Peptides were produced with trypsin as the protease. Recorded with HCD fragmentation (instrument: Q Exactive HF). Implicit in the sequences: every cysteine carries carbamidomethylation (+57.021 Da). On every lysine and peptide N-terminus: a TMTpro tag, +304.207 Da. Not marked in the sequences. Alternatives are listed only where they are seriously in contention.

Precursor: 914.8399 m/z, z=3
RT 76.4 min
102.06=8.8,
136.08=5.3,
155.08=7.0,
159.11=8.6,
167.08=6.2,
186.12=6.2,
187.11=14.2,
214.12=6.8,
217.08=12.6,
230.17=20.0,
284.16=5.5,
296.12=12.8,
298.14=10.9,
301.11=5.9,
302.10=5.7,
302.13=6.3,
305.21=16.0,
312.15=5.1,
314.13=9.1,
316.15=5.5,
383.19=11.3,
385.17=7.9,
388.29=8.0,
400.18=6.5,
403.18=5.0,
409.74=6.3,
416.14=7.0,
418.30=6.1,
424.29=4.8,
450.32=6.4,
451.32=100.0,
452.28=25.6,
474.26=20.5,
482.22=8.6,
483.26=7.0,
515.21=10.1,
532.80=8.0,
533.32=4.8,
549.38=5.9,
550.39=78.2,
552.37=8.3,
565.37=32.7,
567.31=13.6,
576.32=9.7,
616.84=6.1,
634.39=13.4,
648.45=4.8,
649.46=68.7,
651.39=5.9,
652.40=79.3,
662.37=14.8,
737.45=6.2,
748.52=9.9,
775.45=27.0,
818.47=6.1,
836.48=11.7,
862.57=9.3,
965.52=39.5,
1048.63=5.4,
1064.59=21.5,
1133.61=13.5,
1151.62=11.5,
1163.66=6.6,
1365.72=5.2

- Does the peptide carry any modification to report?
  No, none.

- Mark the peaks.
  451.32 y1; 652.40 b3; 550.39 y2; 649.46 y3; 965.52 b6; 565.37 b2; 452.28 b1; 1064.59 b7; 305.21 intact tag; 187.11 int. VS; 1133.61 b8-H2O; 634.39 b3-H2O; 296.12 int. PSE-H2O; 217.08 int. SE; 836.48 b5; 1151.62 b8; 298.14 int. SEV-H2O; 748.52 y4; 862.57 y5; 314.13 int. PSE; 102.06 imm E; 159.11 int. VS-CO; 416.14 int. DGEN; 214.12 int. NV; 1163.66 y8; 400.18 int. GENV; 302.13 int. SVD; 186.12 int. NV-CO; 818.47 b5-H2O; 301.11 int. GEN; 302.10 int. DGE; 316.15 int. SEV; 1048.63 y7; 1365.72 b10; 403.18 int. SEVS; 424.29 a1

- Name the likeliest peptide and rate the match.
  1) FLSPSEVSVDTIDGENVVVK, secure

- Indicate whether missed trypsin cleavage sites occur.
  It has none.

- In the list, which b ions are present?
  b1, b2, b3, b5, b6, b7, b8 and b10.

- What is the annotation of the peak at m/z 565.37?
  Ion b2 is the peak at m/z 565.37: the first 2 residues (FL), charge 1+.